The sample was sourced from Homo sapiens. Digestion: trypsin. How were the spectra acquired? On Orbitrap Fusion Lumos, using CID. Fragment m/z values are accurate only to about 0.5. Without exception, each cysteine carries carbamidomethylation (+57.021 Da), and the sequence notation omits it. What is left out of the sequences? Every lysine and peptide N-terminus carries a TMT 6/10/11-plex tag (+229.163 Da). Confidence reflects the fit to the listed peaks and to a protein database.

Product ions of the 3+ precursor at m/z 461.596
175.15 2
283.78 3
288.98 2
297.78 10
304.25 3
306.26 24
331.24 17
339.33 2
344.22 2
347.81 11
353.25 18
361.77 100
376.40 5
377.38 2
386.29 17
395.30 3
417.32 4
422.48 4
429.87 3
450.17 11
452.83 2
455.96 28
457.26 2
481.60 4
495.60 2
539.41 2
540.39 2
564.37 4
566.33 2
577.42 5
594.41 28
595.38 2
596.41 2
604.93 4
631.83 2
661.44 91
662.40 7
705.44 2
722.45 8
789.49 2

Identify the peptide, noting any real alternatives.
INHQPFLER
Estimated probability: 0.99

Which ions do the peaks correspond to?
304.25: y(2), 417.32: y(3), 564.37: y(4), 661.44: y(5), 331.24: y(5)^2+, 789.49: y(6), 395.30: y(6)^2+, 347.81: y(8)^3+, 457.26: b(2), 594.41: b(3), 297.78: b(3)^2+, 722.45: b(4), 361.77: b(4)^2+, 540.39: b(7)^2+, 604.93: b(8)^2+, 386.29: y(6)-18^2+, 577.42: b(3)-17, 455.96: parent-18^3+, 595.38: b(3) iso1, 662.40: y(5) iso1

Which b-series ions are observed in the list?
b2, b3, b4, b7 and b8.

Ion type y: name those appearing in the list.
y2, y3, y4, y5, y6 and y8.